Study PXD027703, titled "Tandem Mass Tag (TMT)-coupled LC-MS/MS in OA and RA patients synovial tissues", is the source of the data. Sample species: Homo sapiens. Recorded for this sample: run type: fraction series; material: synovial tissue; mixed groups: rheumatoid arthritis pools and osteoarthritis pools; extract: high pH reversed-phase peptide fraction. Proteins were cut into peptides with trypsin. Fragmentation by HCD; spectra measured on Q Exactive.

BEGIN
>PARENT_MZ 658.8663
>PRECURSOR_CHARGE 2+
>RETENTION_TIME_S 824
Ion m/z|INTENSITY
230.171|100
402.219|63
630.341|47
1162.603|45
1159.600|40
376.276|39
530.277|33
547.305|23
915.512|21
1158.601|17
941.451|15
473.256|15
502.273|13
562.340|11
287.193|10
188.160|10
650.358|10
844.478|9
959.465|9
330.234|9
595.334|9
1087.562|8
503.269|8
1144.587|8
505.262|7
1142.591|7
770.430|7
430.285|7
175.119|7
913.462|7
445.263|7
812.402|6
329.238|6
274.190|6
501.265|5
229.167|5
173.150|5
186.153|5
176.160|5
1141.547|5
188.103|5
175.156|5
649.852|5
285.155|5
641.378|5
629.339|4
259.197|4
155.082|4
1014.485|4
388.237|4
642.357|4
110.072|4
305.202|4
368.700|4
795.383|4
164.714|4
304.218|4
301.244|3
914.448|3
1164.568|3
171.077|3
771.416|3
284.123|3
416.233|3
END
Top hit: (tmt)-GDAGQPGEK(tmt) (99%)
Theoretical neutral mass: 1315.7138 Da
Precursor error: +3.2 ppm
Explained intensity: 47%
Bond coverage: 6 of 8
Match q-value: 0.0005
From protein: Collagen alpha-1(III) chain (COL3A1, P02461)
Protein positions: 924-932
Organism: Homo sapiens
Measured neutral mass: 1315.718 Da
Ions assigned:
230.171,whole tag
259.197,a_1
284.123,internal PGE
287.193,b_1
376.276,y_1
402.219,b_2
445.263,a_3
473.256,b_3
530.277,b_4
562.340,y_3
641.378,y_4-H2O
650.358,parent-NH3^2
770.430,y_5-NH3
795.383,b_7-NH3
844.478,y_6
913.462,a_8
915.512,y_7
941.451,b_8